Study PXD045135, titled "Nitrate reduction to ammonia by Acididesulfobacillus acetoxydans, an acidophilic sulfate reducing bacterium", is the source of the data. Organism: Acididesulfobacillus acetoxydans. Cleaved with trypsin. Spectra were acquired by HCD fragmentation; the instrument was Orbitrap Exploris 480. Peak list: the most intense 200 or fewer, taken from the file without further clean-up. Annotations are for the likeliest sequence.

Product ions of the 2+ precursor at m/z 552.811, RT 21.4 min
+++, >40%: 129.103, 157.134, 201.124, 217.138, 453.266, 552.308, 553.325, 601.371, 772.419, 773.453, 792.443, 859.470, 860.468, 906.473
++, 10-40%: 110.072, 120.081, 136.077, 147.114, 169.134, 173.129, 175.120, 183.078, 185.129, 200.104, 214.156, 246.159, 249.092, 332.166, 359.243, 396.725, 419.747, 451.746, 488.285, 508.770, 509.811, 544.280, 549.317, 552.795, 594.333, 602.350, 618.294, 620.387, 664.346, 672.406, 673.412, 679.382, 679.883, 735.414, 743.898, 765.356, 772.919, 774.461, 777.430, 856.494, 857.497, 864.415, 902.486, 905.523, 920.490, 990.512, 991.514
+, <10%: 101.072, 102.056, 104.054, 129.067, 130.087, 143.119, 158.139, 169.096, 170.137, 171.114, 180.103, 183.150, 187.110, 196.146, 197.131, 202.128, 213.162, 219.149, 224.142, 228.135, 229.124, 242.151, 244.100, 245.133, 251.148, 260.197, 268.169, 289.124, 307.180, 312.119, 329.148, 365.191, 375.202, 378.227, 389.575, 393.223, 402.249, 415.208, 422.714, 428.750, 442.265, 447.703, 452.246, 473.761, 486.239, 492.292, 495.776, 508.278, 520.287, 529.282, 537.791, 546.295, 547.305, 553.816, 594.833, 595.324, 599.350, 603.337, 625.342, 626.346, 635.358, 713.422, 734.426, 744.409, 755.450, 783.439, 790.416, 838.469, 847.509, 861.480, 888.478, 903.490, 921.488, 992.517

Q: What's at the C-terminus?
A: Arginine, written R.

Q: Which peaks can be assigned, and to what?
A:
* 175.120 = y1 +R
* 246.159 = y2 +A
* 359.243 = y3 +I
* 488.285 = y4 +E
* 601.371 = y5 +L
* 672.406 = y6 +A
* 773.453 = y7 +T
* 920.490 = y8 +M[Oxidation]
* 185.129 = b2 +AL
* 332.166 = b3 +M[Oxidation]
* 859.470 = b8
* 755.450 = y7-H2O
* 378.227 = y7-H2O++
* 856.494 = y8-CH4SO
* 902.486 = y8-H2O
* 451.746 = y8-H2O++
* 268.169 = b3-CH4SO
* 415.208 = b4-H2O
* 486.239 = b5-H2O
* 157.134 = a2
* 102.056 = immonium E
* 104.054 = immonium M
* 158.139 = a2 isotope
* 452.246 = y8-H2O++ isotope
* 673.412 = y6 isotope
* 774.461 = y7 isotope
* 857.497 = y8-CH4SO isotope
* 860.468 = b8 isotope
* 903.490 = y8-H2O isotope
* 921.488 = y8 isotope

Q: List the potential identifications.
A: ALM[Oxidation]TALEIAR, probability 99%

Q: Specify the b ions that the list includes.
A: b2, b3 and b8.